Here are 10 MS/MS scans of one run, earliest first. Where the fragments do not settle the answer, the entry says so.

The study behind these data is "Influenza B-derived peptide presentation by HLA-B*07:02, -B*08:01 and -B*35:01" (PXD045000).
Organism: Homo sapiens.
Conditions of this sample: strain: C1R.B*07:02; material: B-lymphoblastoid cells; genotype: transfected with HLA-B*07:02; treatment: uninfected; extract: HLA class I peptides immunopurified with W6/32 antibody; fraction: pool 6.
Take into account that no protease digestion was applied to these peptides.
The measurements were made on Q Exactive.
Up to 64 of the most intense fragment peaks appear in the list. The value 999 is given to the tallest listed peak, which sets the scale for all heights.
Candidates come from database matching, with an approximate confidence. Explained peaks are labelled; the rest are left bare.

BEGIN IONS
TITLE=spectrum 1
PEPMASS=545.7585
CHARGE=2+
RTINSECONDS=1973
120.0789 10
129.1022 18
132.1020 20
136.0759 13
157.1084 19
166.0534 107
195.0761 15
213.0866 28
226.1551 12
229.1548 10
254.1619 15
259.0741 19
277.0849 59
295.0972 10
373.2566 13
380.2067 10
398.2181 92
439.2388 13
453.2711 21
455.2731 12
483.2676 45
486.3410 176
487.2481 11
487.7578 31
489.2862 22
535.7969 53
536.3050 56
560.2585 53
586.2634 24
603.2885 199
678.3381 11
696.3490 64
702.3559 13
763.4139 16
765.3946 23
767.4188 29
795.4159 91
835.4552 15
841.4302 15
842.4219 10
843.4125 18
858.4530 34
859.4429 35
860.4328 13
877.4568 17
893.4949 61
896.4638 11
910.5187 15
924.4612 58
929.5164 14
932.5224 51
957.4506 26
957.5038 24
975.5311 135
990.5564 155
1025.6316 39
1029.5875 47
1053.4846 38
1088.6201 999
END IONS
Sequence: no confident match
Measured neutral mass: 1089.502 Da
Part of the spectrum fits: RPYADVRVI, 2+, precursor 544.81. Ions: 132.1020 [y1], 254.1619 [b2], 486.3410 [y4], 603.2885 [b5], 702.3559 [b6], 858.4530 [b7], 932.5224 [y8]

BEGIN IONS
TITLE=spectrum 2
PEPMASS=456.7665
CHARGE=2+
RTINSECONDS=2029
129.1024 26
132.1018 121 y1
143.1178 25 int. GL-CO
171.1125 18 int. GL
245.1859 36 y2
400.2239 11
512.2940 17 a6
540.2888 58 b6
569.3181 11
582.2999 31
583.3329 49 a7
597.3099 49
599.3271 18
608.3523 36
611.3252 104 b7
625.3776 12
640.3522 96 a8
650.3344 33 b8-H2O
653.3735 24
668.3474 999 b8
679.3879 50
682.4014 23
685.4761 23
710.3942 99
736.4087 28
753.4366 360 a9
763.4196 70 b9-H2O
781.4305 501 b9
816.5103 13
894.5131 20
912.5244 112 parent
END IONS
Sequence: GPRSAAAGLL (prob. 90%)
Modifications: none; Elemental formula: C39H69N13O12; Intensity explained: 85%; Protein match: Transmembrane protein 131 (TMEM131, Q92545); Measured neutral mass: 911.518 Da

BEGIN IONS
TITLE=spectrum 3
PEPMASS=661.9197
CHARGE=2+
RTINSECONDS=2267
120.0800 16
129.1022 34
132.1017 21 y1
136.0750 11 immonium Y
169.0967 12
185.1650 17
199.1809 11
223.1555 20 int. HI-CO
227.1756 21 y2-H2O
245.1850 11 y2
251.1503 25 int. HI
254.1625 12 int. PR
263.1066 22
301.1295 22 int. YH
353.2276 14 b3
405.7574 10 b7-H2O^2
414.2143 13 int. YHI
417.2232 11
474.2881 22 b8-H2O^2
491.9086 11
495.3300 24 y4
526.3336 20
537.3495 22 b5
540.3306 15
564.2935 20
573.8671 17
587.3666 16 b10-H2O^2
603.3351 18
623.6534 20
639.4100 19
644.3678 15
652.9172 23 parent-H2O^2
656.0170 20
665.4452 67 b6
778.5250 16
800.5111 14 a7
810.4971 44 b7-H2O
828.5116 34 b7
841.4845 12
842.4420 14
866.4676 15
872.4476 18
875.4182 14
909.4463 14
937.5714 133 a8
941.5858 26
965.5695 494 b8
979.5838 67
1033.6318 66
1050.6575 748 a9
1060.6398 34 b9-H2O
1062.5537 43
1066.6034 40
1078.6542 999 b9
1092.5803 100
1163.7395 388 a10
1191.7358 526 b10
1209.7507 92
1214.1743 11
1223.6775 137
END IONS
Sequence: VPRALKYHILL (prob. 95%)
Modifications: none; Elemental formula: C64H107N17O13; Intensity explained: 79%; Protein match: EARP and GARP complex-interacting protein 1 (EIPR1, Q53HC9); Measured neutral mass: 1321.825 Da

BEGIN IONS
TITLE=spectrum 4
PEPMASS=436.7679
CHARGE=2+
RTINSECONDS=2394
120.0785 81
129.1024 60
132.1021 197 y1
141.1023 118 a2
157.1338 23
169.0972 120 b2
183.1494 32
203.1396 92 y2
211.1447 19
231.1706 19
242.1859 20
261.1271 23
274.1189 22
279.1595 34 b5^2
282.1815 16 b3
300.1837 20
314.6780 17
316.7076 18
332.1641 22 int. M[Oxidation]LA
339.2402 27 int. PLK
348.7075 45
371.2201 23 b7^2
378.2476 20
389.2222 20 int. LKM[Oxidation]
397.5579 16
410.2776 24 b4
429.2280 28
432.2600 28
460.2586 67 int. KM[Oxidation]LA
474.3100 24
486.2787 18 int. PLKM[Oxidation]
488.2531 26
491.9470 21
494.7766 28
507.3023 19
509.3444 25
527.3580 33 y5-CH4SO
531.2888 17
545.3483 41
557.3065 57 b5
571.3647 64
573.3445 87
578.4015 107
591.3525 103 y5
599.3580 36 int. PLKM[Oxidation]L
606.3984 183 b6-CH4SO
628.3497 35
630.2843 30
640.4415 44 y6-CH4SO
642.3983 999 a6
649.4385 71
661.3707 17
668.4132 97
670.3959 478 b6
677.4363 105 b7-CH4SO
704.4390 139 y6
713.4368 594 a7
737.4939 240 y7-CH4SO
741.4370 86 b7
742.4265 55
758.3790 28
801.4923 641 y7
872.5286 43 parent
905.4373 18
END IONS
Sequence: APLKM[Oxidation]LAL (prob. 98%)
Modifications: oxidation on M5; Elemental formula: C40H73N9O10S; Intensity explained: 78%; Protein match: C-C motif chemokine 17 (CCL17, Q92583); Measured neutral mass: 871.521 Da

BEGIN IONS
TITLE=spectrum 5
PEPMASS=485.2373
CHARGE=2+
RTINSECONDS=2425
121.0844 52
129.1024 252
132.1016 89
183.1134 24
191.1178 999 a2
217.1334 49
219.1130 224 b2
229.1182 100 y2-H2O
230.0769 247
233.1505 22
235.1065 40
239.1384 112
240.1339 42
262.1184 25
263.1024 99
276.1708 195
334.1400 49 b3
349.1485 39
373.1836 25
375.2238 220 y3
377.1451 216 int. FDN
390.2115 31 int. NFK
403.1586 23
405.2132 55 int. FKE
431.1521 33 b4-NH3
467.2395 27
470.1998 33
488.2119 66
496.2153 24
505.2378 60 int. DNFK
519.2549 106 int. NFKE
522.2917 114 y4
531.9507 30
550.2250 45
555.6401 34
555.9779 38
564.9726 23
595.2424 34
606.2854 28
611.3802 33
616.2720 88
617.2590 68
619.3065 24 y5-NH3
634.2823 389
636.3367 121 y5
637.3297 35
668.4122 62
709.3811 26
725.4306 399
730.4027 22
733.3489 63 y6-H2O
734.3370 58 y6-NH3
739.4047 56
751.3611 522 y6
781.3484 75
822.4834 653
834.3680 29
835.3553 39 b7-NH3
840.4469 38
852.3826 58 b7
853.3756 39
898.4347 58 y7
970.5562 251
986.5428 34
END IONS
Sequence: AFDNFKEV (prob. 99%)
Modifications: none; Elemental formula: C45H64N10O14; Intensity explained: 44%; Measured neutral mass: 968.460 Da

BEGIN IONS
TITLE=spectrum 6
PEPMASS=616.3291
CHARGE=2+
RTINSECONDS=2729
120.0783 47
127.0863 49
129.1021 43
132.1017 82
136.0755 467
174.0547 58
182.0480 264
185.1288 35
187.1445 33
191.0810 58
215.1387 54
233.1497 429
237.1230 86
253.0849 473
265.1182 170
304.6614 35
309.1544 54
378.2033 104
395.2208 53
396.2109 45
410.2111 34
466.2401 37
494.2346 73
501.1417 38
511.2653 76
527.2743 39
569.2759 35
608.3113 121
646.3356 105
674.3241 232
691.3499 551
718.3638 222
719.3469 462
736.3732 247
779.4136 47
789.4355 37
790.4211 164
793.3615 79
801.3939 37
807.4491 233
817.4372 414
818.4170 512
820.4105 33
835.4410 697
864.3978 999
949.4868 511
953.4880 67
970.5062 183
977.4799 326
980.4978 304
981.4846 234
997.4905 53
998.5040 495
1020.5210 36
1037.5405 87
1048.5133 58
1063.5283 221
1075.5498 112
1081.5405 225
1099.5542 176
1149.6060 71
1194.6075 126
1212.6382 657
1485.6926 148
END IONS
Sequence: unidentified
Measured neutral mass: 1230.644 Da
Part of the spectrum fits: QPREPQVYTL, 2+, precursor 615.83. Ions: 132.1017 [y1], 233.1497 [y2], 396.2109 [y3], 511.2653 [b4], 608.3113 [b5], 736.3732 [b6], 835.4410 [b7], 998.5040 [b8], 1099.5542 [b9]

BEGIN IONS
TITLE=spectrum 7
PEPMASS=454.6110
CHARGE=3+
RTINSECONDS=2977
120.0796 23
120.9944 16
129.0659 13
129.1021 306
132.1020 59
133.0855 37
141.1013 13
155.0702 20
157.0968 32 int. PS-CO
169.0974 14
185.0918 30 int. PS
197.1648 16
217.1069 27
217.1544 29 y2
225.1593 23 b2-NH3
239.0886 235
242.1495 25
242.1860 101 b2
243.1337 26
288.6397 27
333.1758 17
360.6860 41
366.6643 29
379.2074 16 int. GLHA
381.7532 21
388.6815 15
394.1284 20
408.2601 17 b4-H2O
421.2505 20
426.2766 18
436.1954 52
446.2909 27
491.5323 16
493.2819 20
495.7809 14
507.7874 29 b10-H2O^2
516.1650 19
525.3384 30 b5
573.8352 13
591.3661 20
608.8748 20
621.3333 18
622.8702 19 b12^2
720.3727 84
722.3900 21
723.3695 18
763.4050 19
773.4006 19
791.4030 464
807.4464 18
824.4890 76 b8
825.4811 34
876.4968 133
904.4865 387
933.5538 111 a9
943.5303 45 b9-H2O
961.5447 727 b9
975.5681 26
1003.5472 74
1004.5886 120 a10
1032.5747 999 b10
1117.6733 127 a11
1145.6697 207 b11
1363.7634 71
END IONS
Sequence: KLPSVEGLHAIVV (prob. 98%)
Modifications: none; Elemental formula: C63H108N16O17; Intensity explained: 51%; Protein match: Ragulator complex protein LAMTOR3 (LAMTOR3, Q9UHA4); Measured neutral mass: 1360.811 Da

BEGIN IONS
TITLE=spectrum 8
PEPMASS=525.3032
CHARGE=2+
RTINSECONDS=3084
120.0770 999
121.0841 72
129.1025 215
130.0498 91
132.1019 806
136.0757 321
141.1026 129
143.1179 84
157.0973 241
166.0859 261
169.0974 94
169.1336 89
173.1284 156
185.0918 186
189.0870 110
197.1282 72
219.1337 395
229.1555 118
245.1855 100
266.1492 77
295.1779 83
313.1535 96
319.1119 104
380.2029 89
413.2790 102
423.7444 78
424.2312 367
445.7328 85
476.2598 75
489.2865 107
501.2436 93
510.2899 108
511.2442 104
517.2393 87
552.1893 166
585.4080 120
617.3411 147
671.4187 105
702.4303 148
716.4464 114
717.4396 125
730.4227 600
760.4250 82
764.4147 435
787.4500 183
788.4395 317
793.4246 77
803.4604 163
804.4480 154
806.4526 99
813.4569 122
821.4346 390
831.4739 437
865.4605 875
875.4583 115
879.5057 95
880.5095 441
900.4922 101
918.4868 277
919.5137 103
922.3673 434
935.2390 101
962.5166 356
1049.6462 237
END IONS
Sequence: unidentified
Measured neutral mass: 1048.592 Da

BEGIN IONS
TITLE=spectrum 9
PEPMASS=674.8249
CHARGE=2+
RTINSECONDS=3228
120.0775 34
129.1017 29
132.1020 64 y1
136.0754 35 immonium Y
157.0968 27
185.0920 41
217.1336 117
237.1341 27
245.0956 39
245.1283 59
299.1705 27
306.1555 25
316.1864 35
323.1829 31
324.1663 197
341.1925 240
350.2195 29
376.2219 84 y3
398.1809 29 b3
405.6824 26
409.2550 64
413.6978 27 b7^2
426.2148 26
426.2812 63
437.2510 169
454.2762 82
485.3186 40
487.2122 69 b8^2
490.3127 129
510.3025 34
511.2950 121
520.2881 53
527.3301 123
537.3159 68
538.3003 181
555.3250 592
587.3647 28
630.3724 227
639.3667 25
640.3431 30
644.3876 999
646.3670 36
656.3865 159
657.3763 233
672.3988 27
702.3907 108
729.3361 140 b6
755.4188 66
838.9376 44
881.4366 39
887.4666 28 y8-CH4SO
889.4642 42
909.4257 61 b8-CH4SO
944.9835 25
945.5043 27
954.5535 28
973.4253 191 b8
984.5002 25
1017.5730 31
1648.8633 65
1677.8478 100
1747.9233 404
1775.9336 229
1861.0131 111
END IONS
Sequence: YPHPAYPM[Oxidation]PFI (prob. 75%); else something else (prob. 25%)
Measured neutral mass: 1347.635 Da

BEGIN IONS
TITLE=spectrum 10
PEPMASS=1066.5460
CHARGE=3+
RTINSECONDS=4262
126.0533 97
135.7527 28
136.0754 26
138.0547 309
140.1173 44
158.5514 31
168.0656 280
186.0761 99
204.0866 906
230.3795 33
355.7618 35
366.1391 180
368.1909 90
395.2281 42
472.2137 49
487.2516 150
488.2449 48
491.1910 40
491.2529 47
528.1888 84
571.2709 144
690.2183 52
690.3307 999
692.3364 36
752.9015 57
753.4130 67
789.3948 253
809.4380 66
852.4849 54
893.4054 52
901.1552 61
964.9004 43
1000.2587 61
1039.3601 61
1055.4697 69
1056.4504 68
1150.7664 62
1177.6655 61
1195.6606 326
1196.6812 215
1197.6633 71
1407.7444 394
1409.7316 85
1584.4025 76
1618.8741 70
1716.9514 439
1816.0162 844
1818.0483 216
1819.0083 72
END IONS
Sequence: unassigned
Measured neutral mass: 3196.616 Da